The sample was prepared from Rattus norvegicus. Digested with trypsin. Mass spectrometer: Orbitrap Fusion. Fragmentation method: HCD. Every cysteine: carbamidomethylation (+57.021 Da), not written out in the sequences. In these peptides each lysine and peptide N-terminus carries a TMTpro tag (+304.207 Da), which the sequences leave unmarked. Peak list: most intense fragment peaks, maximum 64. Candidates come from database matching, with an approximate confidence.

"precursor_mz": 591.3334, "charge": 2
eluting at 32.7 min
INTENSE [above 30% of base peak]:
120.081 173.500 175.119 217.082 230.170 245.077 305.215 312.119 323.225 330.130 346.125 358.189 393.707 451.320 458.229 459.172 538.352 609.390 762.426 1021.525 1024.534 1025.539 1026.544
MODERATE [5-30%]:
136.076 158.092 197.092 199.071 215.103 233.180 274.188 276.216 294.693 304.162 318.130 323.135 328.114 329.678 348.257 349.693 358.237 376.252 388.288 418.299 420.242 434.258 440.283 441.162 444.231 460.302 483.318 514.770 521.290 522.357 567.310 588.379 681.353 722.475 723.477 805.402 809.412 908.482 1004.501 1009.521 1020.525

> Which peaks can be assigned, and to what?
175.12 is y1; 762.43 is y6; 305.22 is intact tag; 120.08 is imm. F; 420.24 is b1; 809.41 is b4; 681.35 is b3; 158.09 is y1-17; 567.31 is b2; 274.19 is y2; 908.48 is b5

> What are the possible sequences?
DFNQVVR (prob. 98%)

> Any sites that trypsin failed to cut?
Zero.

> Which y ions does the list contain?
y1, y2 and y6.

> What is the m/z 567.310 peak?
The signal at m/z 567.310 corresponds to b2, namely the first 2 residues (DF), charge 1+.